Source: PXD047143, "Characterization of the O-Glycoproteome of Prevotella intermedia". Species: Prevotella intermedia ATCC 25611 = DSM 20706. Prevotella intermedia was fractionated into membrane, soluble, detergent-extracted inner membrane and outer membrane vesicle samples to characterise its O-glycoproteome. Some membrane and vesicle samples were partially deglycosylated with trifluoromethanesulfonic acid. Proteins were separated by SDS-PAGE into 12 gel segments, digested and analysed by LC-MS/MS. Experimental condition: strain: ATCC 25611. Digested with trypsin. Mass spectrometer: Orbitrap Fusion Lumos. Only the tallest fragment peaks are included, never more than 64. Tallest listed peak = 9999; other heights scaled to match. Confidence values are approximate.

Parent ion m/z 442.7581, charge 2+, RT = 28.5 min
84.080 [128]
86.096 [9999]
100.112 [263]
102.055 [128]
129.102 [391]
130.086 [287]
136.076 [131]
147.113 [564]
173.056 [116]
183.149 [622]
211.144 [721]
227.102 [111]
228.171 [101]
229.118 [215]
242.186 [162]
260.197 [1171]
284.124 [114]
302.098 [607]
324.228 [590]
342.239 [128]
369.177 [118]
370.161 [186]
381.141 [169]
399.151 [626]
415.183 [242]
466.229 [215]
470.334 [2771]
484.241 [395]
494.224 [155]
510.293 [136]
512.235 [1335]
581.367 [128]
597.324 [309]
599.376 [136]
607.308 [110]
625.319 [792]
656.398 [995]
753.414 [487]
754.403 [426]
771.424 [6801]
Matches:
  IDGEPILK (0.99)
Modifications: none; Molecular formula: C40H69N9O13; Calculated mass: 883.5015 Da; Backbone bonds with an ion: 7 of 7; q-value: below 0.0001; Observed mass: 883.502 Da
Assignments: 84.080 is Imm-K-NH3; 86.096 is Imm-L/I; 102.055 is Imm-E; 129.102 is y1-H2O; 130.086 is y1-NH3; 147.113 is y1; 173.056 is internal DG; 183.149 is internal PI-CO; 211.144 is internal PI; 227.102 is internal EP; 229.118 is b2; 242.186 is y2-H2O; 260.197 is y2; 284.124 is internal GEP; 302.098 is internal DGE; 324.228 is internal PIL; 399.151 is internal DGEP; 415.183 is b4; 470.334 is y4; 484.241 is a5; 494.224 is b5-H2O; 512.235 is b5; 581.367 is y5-H2O; 597.324 is a6; 599.376 is y5; 607.308 is b6-H2O; 625.319 is b6; 656.398 is y6; 753.414 is y7-H2O; 754.403 is y7-NH3; 771.424 is y7